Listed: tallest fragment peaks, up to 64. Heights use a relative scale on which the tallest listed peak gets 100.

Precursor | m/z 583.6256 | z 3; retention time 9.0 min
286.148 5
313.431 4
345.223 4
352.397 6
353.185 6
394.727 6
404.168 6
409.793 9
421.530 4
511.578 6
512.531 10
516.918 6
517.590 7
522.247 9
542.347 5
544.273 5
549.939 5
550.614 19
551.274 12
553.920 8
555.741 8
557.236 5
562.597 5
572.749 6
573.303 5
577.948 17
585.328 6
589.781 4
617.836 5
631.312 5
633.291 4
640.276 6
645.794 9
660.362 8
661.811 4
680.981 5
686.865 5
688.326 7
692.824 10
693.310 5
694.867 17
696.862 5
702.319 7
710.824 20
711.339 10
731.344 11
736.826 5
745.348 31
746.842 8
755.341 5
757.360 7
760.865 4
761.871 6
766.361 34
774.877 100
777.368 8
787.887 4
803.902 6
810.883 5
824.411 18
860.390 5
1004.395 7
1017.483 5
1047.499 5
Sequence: TVC(cam)SRVEEQDREIK (0.90)
Modified residues: carbamidomethylation on C3 | Elemental formula: C70H121N23O27S | Theoretical neutral mass: 1747.8523 Da | Precursor mass error: +1.5 ppm | Bond coverage: 7 of 13 | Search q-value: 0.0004 | Measured neutral mass: 1747.855 Da | Residues whose order the peaks leave open: S4-R5, V6-E8, D10-E12, I13-K14
Labelled peaks: 394.727: y6^2+ | 516.918: y12^3+ | 573.303: y9^2+ | 577.948: parent-17^3+ | 660.362: y5 | 694.867: y11^2+ | 736.826: b12-17^2+ | 745.348: b12^2+ | 766.361: y12-17^2+ | 774.877: y12^2+ | 824.411: y13^2+

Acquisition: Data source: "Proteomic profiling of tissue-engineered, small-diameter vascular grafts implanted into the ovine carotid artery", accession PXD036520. The sample was taken from Ovis aries. The peptides come from proteins digested with trypsin. Source instrument: timsTOF Pro.